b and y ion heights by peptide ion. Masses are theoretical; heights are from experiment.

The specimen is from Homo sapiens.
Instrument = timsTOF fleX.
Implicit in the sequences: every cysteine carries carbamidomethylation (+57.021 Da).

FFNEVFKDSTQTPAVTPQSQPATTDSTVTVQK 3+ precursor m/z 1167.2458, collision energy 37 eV
475.287 ... 31.0 "y4"
675.404 ... 97.2 "y6"
731.873 ... 60.5 "y14(2+)"
762.436 ... 56.3 "y7"
784.366 ... 15.5 "b6"
844.429 ... 74.7 "y16(2+)"
856.420 ... 78.9 "b15(2+)"
894.952 ... 63.4 "y17(2+)"
906.944 ... 70.4 "b16(2+)"
1028.531 ... 100.0 "y20(2+)"
1063.016 ... 53.5 "b19(2+)"
1127.045 ... 60.5 "b20(2+)"
1247.648 ... 52.1 "y12"
1343.627 ... 64.8 "b11"
1375.706 ... 29.6 "y13"

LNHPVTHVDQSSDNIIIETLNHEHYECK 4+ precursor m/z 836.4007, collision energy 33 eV
365.193 ... 59.7 "b3"
400.214 ... 65.8 "b7(2+)"
449.748 ... 44.7 "b8(2+)"
507.262 ... 72.8 "b9(2+)"
571.291 ... 64.9 "b10(2+)"
614.807 ... 68.4 "b11(2+)"
662.362 ... 55.3 "b6"
665.796 ... 50.9 "y10(2+)"
730.317 ... 77.2 "y11(2+)"
736.308 ... 20.2 "y5"
799.421 ... 19.3 "b7"
843.401 ... 100.0 "y13(2+)"
885.942 ... 49.1 "b16(2+)"
1002.410 ... 21.9 "y7"
1057.994 ... 39.5 "y17(2+)"
1101.510 ... 23.7 "y18(2+)"
1165.540 ... 52.6 "y19(2+)"
1223.053 ... 47.4 "y20(2+)"
1459.627 ... 57.0 "y11"

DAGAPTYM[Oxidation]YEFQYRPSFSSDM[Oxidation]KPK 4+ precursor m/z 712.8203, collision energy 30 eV
244.093 ... 10.1 "b3"
315.130 ... 100.0 "b4"
519.296 ... 86.9 "y4"
729.856 ... 25.2 "y12(2+)"
793.885 ... 9.1 "y13(2+)"
808.387 ... 12.1 "y7"
823.329 ... 42.4 "b8"
867.419 ... 47.5 "y14(2+)"
931.941 ... 40.4 "y15(2+)"
1013.472 ... 95.0 "y16(2+)"
1168.522 ... 46.5 "y18(2+)"
1219.046 ... 22.2 "y19(2+)"

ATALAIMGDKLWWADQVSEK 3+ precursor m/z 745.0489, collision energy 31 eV
244.129 ... 28.8 "b3"
357.213 ... 20.9 "b4"
428.250 ... 48.8 "b5"
462.256 ... 35.8 "y4"
481.733 ... 33.0 "y8(2+)"
541.334 ... 4.7 "b6"
543.305 ... 24.6 "b11(2+)"
574.772 ... 29.8 "y9(2+)"
590.314 ... 24.2 "y5"
636.344 ... 29.3 "b12(2+)"
672.375 ... 4.2 "b7"
705.341 ... 25.1 "y6"
729.384 ... 39.1 "b13(2+)"
729.396 ... 13.0 "b8"
752.875 ... 20.9 "y12(2+)"
764.903 ... 4.2 "b14(2+)"
776.378 ... 35.8 "y7"
781.386 ... 57.7 "y13(2+)"
844.423 ... 31.2 "b9"
846.906 ... 41.9 "y14(2+)"
886.445 ... 16.7 "b16(2+)"
903.448 ... 100.0 "y15(2+)"
935.980 ... 11.6 "b17(2+)"
938.967 ... 83.7 "y16(2+)"
962.458 ... 88.8 "y8"
972.518 ... 12.1 "b10"
995.509 ... 39.1 "y17(2+)"
1031.027 ... 24.2 "y18(2+)"
1081.551 ... 21.4 "y19(2+)"
1085.602 ... 40.0 "b11"
1148.537 ... 24.2 "y9"
1261.621 ... 10.2 "y10"
1271.682 ... 19.1 "b12"

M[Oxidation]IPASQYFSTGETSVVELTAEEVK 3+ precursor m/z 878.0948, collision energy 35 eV
459.743 ... 100.0 "y8(2+)"
504.266 ... 39.6 "y4"
575.304 ... 37.1 "y5"
644.307 ... 9.5 "b6"
676.351 ... 39.6 "y6"
789.435 ... 44.8 "y7"
918.478 ... 47.4 "y8"
994.989 ... 66.4 "y18(2+)"
1017.546 ... 9.5 "y9"
1041.471 ... 32.8 "b9"
1102.534 ... 56.1 "y20(2+)"
1116.615 ... 25.0 "y10"
1142.519 ... 24.1 "b10"
1203.647 ... 38.8 "y11"

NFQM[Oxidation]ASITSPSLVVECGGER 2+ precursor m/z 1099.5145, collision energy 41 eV
390.177 ... 66.1 "b3"
578.235 ... 75.8 "y5"
608.250 ... 48.4 "b5"
695.282 ... 32.3 "b6"
707.278 ... 100.0 "y6"
806.346 ... 75.8 "y7"
808.366 ... 30.6 "b7"
905.415 ... 77.4 "y8"
909.413 ... 45.2 "b8"
1202.583 ... 98.4 "y11"
1289.615 ... 62.9 "y12"
1390.663 ... 96.8 "y13"
1392.683 ... 38.7 "b13"

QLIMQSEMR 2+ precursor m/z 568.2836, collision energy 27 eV
242.150 ... 45.9 "b2"
355.234 ... 66.3 "b3"
435.202 ... 78.6 "y3"
522.234 ... 40.8 "y4"
614.333 ... 50.0 "b5"
650.293 ... 93.9 "y5"
701.365 ... 43.9 "b6"
781.333 ... 100.0 "y6"
894.417 ... 62.3 "y7"
1007.501 ... 60.2 "y8"

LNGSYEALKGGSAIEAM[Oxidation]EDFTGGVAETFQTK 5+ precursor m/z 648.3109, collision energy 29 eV
745.878 ... 39.5 "b15(2+)"
753.378 ... 36.7 "y6"
765.360 ... 52.4 "y14(2+)"
824.415 ... 78.9 "y7"
848.415 ... 100.0 "b8"
980.505 ... 35.4 "y9"
1129.518 ... 29.2 "b22(2+)"

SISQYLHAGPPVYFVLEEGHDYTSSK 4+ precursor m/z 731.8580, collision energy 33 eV
512.223 ... 99.2 "y9(2+)"
576.296 ... 31.9 "b11(2+)"
576.744 ... 70.6 "y10(2+)"
579.277 ... 27.7 "b5"
585.288 ... 22.7 "y5"
625.830 ... 48.7 "b12(2+)"
633.286 ... 49.6 "y11(2+)"
682.820 ... 50.4 "y12(2+)"
692.361 ... 51.3 "b6"
700.315 ... 7.6 "y6"
756.354 ... 87.4 "y13(2+)"
837.886 ... 43.7 "y14(2+)"
894.395 ... 31.1 "y8"
900.457 ... 20.2 "b8"
935.947 ... 56.3 "y16(2+)"
951.493 ... 22.7 "b17(2+)"
957.479 ... 16.8 "b9"
984.473 ... 100.0 "y17(2+)"
1012.984 ... 21.0 "y18(2+)"
1023.438 ... 35.3 "y9"
1048.502 ... 30.2 "y19(2+)"
1054.532 ... 38.6 "b10"
1117.032 ... 52.1 "y20(2+)"
1151.584 ... 32.8 "b11"
1152.480 ... 46.2 "y10"
1250.653 ... 9.2 "b12"
1265.564 ... 50.4 "y11"
1511.701 ... 19.3 "y13"

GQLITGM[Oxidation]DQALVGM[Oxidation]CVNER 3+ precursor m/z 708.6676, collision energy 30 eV
299.171 ... 82.7 "b3"
412.255 ... 84.0 "b4"
441.184 ... 12.3 "y7(2+)"
517.273 ... 66.7 "y4"
547.260 ... 93.8 "y9(2+)"
717.360 ... 70.4 "b7"
824.339 ... 48.1 "y6"
832.387 ... 45.7 "b8"
881.360 ... 11.1 "y7"
969.958 ... 80.3 "y17(2+)"
980.429 ... 60.5 "y8"
1031.483 ... 29.6 "b10"
1093.513 ... 18.5 "y9"
1144.567 ... 100.0 "b11"
1243.635 ... 11.1 "b12"